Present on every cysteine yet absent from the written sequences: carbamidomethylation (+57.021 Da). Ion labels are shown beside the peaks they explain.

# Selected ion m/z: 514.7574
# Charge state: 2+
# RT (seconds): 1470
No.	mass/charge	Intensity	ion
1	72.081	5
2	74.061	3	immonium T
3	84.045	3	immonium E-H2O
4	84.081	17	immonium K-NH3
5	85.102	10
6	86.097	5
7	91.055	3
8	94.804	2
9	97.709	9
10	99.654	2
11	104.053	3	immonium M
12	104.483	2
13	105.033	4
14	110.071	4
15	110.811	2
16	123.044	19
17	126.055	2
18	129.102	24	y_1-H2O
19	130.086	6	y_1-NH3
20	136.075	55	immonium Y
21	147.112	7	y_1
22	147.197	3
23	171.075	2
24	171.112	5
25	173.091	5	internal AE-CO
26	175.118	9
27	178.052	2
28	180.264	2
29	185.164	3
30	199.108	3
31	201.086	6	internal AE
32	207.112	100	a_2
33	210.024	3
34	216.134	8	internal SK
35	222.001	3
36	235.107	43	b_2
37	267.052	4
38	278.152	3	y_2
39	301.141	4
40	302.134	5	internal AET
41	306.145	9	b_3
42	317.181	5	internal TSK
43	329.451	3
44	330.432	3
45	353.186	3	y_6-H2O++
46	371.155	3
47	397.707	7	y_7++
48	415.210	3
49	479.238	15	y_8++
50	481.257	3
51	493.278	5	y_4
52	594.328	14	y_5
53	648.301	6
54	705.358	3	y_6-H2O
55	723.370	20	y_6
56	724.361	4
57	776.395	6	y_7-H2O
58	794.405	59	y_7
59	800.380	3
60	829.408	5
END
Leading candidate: AYAETSKMK
Confidence in the match: confident
Alternative assignments: none close
Formula: C44H73N11O15S
Precursor mass error: -0.6 ppm
Backbone bonds with an ion: 7 of 8
Protein match: Melanoma-associated antigen B2 (MAGEB2, O15479)
Protein's organism: Homo sapiens

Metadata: Organisms in this study: Homo sapiens and Mus musculus. The protease here was trypsin. For these measurements the instrument was Q Exactive.